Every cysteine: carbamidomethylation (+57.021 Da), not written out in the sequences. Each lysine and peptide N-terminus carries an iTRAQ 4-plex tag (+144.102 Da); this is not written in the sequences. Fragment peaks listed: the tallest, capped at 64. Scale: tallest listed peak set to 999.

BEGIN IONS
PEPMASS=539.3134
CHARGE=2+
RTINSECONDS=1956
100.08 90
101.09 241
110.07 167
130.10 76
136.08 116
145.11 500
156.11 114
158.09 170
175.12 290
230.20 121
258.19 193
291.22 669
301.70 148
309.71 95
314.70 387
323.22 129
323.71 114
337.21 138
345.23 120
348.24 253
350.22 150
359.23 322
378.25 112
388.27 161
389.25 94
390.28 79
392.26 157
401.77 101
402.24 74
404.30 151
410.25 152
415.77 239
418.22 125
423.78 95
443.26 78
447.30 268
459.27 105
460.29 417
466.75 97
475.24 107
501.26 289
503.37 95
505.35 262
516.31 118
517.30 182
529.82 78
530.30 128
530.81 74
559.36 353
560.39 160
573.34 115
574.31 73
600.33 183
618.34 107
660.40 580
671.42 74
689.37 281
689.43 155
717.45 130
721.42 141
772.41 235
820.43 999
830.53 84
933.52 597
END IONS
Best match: LCTVATLR
Probability: 99%
PTMs: only the fixed ones; Molecular formula: C43[13C]3H84N13[15N]O13S; Theoretical neutral mass: 1076.6134 Da; Precursor mass error: -1.1 ppm; Bonds covered: 6 of 7; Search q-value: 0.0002; Protein match: Albumin (ALB, P02768); Protein positions: 98-105; Observed mass: 1076.612 Da; Order not fixed by the main ion series: T6-L7
What each peak is: 820.43 is y(7) | 660.40 is y(6) | 145.11 is tag ion | 460.29 is y(4) | 559.36 is y(5) | 175.12 is y(1) | 501.26 is b(3)-H2O | 689.37 is b(5) | 772.41 is b(6)-H2O | 258.19 is b(1) | 600.33 is b(4)-H2O | 158.09 is y(1)-NH3 | 530.30 is prec-H2O²⁺ | 418.22 is b(2) | 230.20 is a(1) | 618.34 is b(4) | 389.25 is y(3) | 443.26 is y(4)-NH3

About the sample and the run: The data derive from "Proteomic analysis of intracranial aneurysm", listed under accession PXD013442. Species of origin: Homo sapiens. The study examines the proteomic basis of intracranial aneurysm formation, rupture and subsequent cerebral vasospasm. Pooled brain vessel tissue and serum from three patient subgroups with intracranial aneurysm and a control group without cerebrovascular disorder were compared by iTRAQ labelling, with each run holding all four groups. Digestion protease: trypsin. Instrument: LTQ Orbitrap; fragmentation: HCD.